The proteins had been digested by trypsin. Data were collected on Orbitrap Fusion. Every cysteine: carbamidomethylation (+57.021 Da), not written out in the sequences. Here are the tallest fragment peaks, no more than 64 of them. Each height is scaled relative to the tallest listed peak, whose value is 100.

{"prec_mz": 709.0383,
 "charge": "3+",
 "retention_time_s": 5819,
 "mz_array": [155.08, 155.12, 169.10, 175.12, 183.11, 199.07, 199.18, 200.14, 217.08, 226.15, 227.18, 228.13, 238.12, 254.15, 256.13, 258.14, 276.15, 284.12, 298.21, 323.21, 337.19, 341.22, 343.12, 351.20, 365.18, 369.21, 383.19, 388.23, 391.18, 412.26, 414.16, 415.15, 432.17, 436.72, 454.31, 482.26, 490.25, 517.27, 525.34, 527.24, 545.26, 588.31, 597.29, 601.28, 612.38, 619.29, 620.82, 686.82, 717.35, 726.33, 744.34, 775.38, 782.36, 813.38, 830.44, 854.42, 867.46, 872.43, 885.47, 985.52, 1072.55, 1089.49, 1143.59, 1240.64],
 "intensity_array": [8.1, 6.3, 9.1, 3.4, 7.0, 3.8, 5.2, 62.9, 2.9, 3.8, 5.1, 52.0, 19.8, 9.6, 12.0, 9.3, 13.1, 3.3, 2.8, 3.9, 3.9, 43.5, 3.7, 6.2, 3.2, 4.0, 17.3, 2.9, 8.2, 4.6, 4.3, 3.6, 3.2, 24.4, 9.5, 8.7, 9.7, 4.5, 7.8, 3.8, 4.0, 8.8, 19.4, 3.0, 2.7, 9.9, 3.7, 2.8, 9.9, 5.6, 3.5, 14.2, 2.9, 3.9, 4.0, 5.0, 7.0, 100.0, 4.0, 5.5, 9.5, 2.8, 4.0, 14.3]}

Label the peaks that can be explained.
y2 276.15
y3 391.18
y4 490.25
y5 619.29
y7 775.38
y8 872.43
y8 2+ 436.72
y9 985.52
y10 1072.55
y11 1143.59
y12 1240.64
y12 2+ 620.82
b2 228.13
b3 341.22
b5 525.34
b9 885.47
y2-H2O 258.14
y5-H2O 601.28
y8-H2O 854.42
b3-H2O 323.21
b9-H2O 867.46
a2 200.14
internal PG 155.08
internal PA 169.10
internal SE-H2O 199.07
internal II-CO 199.18
internal SE 217.08
internal II 227.18
internal PAS-H2O 238.12
internal PGV 254.15
internal PAS 256.13
internal IIA 298.21
internal PASL 369.21
internal PGVE 383.19
internal PGVEV 482.26
internal PGVEVD 597.29

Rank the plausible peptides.
NIIIASGSEPASLPGVEVDEK
Chance of being right: 99%
Alternatives: n/a